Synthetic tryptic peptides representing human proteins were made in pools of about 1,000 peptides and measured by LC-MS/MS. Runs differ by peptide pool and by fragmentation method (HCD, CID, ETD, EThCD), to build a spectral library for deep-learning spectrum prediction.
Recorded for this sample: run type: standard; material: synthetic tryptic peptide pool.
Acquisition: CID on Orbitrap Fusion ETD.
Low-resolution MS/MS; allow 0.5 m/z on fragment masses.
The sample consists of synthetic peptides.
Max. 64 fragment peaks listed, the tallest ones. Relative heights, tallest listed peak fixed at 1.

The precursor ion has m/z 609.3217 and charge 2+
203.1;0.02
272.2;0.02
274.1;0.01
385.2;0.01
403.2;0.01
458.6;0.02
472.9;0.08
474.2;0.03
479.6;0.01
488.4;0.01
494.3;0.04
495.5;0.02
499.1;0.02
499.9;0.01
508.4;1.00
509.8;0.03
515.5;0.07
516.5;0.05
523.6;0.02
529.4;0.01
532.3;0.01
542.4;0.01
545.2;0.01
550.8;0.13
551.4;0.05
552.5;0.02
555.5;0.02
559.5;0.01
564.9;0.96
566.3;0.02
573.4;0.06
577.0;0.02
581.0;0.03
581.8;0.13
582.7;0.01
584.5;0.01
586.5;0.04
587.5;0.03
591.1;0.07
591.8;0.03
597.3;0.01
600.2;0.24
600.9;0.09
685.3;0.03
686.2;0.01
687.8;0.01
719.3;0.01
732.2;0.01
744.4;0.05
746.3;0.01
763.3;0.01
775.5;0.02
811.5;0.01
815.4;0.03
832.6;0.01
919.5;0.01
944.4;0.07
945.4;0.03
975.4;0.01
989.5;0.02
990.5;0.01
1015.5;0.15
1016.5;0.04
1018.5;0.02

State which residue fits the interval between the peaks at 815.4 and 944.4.
Measured gap 129.0 versus residue mass 129.0: a match to glutamate (E).

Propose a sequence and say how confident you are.
1. VAVHHAEAEALA (99%)

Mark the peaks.
y5 474.2, b7 744.4, b8 815.4, b9 944.4, b9^2+ 472.9, b10 1015.5, b10^2+ 508.4, b11^2+ 564.9, y11-H2O^2+ 550.8, p-H2O^2+ 600.2, b9 isotope 945.4, b10 isotope 1016.5

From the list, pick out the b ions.
b7, b8, b9, b10 and b11.

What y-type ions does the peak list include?
y5.

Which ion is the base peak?
The ion b10^2+ gives the peak at m/z 508.4; it corresponds to the first 10 residues (VAVHHAEAEA), charge 2+.